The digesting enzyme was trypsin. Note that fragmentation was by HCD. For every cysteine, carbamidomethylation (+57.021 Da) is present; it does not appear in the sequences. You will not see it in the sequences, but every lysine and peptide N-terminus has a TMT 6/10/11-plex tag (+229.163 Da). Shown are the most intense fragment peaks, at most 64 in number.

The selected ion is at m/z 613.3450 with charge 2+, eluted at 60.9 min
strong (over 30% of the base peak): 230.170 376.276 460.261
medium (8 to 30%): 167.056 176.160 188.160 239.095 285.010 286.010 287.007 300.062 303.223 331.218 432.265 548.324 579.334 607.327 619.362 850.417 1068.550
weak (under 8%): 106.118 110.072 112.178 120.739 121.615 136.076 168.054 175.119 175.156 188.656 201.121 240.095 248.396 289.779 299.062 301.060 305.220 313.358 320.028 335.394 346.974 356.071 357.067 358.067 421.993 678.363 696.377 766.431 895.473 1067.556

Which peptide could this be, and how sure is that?
TEFAGDK
Probability: 0.99

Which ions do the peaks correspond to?
230.170 is whole tag, 460.261 is b2, 376.276 is y1, 331.218 is b1, 432.265 is a2, 303.223 is a1, 607.327 is b3, 548.324 is y3, 579.334 is a3, 619.362 is y4, 850.417 is b6, 678.363 is b4, 766.431 is y5, 895.473 is y6

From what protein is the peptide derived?
Mitochondrial import inner membrane translocase subunit TIM44 (TIMM44, O43615), residues 211 to 217.

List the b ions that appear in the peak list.
b1, b2, b3, b4 and b6.

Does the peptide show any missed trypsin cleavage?
None.